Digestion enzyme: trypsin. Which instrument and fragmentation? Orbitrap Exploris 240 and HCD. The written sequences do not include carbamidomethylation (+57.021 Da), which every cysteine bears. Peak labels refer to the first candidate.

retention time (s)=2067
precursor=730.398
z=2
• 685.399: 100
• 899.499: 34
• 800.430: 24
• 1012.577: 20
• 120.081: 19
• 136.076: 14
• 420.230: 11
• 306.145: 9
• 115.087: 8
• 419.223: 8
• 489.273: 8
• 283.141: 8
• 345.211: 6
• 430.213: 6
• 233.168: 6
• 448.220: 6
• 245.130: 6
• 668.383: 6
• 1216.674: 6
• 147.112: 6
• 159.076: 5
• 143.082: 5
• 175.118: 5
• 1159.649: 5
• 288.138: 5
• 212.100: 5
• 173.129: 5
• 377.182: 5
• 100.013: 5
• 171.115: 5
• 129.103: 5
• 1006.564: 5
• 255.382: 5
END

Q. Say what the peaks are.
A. 115.09 [a2] | 120.08 [F immonium] | 143.08 [b2] | 159.08 [internal TG] | 175.12 [y1] | 283.14 [b4-H2O] | 306.15 [internal TGF] | 377.18 [internal ATGF] | 430.21 [b5-H2O] | 448.22 [b5] | 489.27 [y4] | 668.38 [y6-NH3] | 685.40 [y6] | 800.43 [y7] | 899.50 [y8] | 1012.58 [y9] | 1159.65 [y10] | 1216.67 [y11]

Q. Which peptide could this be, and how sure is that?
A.
#1 AATGFIVDPVSNLR, probability 99%

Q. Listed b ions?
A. b2 and b5.

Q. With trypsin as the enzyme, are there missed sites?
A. Zero missed sites.